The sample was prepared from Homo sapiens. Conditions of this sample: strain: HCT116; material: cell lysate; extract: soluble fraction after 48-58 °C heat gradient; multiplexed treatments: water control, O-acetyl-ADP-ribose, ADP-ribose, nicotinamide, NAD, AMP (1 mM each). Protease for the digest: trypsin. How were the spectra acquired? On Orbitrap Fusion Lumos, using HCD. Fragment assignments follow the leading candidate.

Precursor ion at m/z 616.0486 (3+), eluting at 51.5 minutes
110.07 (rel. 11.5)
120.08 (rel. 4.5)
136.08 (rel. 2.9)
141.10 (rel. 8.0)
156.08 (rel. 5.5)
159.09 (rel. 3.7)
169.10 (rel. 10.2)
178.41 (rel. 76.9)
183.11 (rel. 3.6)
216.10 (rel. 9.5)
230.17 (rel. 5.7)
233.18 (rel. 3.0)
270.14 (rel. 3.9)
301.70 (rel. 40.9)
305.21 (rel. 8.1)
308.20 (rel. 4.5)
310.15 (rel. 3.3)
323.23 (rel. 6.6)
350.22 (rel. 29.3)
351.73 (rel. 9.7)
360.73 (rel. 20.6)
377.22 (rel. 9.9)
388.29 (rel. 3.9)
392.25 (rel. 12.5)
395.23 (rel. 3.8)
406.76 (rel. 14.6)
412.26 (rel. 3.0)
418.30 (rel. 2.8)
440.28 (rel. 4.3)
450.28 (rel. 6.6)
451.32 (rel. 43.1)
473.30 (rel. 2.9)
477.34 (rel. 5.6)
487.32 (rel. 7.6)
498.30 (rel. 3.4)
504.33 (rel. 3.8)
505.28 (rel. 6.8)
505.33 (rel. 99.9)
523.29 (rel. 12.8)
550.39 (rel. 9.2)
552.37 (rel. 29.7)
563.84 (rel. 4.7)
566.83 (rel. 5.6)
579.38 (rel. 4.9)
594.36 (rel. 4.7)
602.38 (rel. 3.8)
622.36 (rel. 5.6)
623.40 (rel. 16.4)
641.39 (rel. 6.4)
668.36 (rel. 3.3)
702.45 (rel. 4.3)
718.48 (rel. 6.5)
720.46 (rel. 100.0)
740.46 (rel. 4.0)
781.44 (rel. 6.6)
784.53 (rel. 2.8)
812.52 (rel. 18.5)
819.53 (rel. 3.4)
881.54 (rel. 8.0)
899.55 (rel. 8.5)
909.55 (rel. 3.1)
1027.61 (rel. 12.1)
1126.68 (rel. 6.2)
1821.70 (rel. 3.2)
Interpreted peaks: {"y1 +K[TMTpro]": 451.32, "y2 +T": 552.37, "y3 +A": 623.40, "y4 +P": 720.46, "y4++": 360.73, "y5 +V": 819.53, "b1 +[TMTpro]-S": 392.25, "b2 +I": 505.33, "b3 +P": 602.38, "b5 +PL": 812.52, "b6 +S": 899.55, "b7 +Q": 1027.61, "b8 +V": 1126.68, "y4-H2O": 702.45, "y4-H2O++": 351.73, "b2-H2O": 487.32, "b6-H2O": 881.54, "a2": 477.34, "a5": 784.53, "internal-PA-CO": 141.10, "internal-PA": 169.10, "internal-SQ": 216.10, "internal-PAT": 270.14, "internal-IPP": 308.20, "internal-PPLS": 395.23, "internal-PPLSQ": 523.29, "internal-PPLSQV": 622.36, "intact tag": 305.21}
Peptide: [TMTpro]-SIPPLSQVPATK[TMTpro]
P(correct): 99%
Close rivals: n/a
Monoisotopic mass: 1845.1221 Da | Share of listed intensity explained: 60% | Backbone bonds with an ion: 10 of 11 | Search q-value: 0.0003 | Species: Homo sapiens | Neutral mass: 1845.124 Da